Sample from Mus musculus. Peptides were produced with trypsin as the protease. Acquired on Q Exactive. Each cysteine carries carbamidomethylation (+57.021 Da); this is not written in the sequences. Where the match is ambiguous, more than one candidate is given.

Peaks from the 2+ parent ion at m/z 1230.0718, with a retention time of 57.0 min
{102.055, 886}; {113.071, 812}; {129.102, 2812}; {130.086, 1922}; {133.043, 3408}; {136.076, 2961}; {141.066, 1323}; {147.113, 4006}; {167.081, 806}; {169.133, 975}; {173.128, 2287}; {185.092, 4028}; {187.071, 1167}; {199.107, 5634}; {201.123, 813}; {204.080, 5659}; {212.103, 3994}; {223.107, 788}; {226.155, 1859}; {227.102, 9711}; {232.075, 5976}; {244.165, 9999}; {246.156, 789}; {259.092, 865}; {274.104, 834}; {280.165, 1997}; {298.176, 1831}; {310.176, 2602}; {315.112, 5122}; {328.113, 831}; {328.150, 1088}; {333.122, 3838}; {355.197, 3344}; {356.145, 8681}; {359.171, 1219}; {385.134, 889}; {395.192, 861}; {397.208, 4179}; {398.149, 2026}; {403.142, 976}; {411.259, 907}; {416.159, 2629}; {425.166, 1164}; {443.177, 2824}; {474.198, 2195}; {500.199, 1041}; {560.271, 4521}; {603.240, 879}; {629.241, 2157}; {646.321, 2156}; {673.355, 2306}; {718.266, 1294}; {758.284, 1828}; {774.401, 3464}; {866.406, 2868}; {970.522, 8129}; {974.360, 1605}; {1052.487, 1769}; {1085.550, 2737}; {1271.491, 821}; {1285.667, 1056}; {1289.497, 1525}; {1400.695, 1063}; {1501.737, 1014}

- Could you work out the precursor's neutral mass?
  M = (m/z − 1.00728) × 2 = 2458.129 Da.

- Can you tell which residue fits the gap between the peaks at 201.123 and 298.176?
  The spacing comes out at 97.053. That corresponds to proline (P), residue mass 97.053.

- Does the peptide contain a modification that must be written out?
  No, nothing to report.

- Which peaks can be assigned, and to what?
  102.06	Imm-E
129.10	y(1)-H2O
130.09	y(1)-NH3
136.08	Imm-Y
147.11	y(1)
173.13	a(2)
201.12	b(2)
274.10	int. ESG
280.17	b(3)-H2O
298.18	b(3)
310.18	y(2)
356.15	int. PEE
397.21	y(3)
403.14	int. EESG
411.26	int. PVTL
443.18	int. PEES
500.20	int. PEESG
560.27	y(4)
629.24	int. PEESGE
673.36	y(5)
774.40	y(6)
970.52	y(8)
1085.55	y(9)
1285.67	y(11)
1400.70	y(12)
1501.74	y(13)

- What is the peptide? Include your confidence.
  SLPEESGEETDTVDPVTLYSYK (99%)

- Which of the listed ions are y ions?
  y1, y2, y3, y4, y5, y6, y8, y9, y11, y12 and y13.

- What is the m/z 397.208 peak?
  The ion observed at m/z 397.208 is y(3). It represents the last 3 residues (SYK), charge 1+.